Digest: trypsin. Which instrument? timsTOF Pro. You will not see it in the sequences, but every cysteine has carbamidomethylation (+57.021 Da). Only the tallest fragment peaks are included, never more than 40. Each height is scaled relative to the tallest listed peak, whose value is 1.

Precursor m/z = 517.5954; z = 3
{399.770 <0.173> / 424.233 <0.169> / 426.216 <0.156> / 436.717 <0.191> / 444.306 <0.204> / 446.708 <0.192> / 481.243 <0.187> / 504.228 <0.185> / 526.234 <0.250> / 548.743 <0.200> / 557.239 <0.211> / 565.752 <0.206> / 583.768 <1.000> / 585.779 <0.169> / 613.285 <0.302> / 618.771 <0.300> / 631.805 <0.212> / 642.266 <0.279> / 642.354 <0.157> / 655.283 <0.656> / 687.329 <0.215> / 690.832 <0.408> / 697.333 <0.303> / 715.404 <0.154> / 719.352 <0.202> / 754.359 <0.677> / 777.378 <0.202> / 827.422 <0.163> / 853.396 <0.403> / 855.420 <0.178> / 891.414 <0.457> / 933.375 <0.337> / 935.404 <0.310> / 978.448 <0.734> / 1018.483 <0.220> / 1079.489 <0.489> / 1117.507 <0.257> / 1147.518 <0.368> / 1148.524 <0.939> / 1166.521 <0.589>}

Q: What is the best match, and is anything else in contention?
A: GITISTSHVEYESK - firm

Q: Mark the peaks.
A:
ion	m/z
y_10++	583.77
b_11-H2O++	585.78
y_11-NH3++	631.81
b_7-H2O	642.35
y_5	655.28
y_12++	690.83
y_6	754.36
y_7	891.41
y_8	978.45
y_9	1079.49
y_10-H2O	1148.52
y_10	1166.52

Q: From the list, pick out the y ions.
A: y5, y6, y7, y8, y9, y10 and y12.

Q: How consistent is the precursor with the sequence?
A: We calculate m/z 517.5947, so the error is +1.3 ppm.

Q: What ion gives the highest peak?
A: The identity of the m/z 583.768 peak is y_10++: the last 10 residues (STSHVEYESK), charge 2+.

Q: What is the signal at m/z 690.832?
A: The peak at m/z 690.832 comes from y_12++, that is, the last 12 residues (TISTSHVEYESK), charge 2+.